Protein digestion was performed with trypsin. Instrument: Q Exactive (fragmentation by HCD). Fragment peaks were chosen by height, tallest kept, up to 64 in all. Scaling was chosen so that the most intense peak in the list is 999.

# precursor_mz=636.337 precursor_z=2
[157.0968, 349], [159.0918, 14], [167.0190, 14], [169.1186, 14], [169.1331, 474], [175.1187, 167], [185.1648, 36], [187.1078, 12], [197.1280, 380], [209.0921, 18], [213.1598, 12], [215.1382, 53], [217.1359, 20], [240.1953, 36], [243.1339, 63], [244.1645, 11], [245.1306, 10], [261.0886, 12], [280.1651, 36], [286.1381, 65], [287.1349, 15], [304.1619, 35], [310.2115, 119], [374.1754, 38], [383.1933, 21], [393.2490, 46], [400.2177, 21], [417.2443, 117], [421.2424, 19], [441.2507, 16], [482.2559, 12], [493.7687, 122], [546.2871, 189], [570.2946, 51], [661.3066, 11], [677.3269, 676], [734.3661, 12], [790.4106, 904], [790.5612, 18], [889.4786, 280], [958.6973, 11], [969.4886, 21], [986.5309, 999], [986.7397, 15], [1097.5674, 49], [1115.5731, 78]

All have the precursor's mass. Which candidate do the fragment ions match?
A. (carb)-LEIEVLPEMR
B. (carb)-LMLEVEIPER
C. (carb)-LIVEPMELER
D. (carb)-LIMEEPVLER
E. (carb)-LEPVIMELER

(carb)-LEPVIMELER (E). Matched b and y fragment ions: 7 for A, 5 for B, 8 for C, 6 for D and 14 for E.

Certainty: probable, 90%
Peak identities: y1+ (175.12), y2+ (304.16), y3+ (417.24), y4+ (546.29), y5+ (677.33), y6+ (790.41), y7+ (889.48), y8+ (986.53), y8++ (493.77), y9+ (1115.57), b1+ (157.10), b2+ (286.14), b3+ (383.19), b4+ (482.26), y2-NH3+ (287.13), y3-NH3+ (400.22), int(PV-CO) (169.13), int(VI-CO) (185.16), int(PV) (197.13), int(VI) (213.16), int(EL-CO) (215.14), int(IM-CO) (217.14), int(EL) (243.13), int(IM) (245.13), int(ME) (261.09), int(PVI) (310.21), int(IME) (374.18), int(PVIM) (441.25), int(PVIME) (570.29)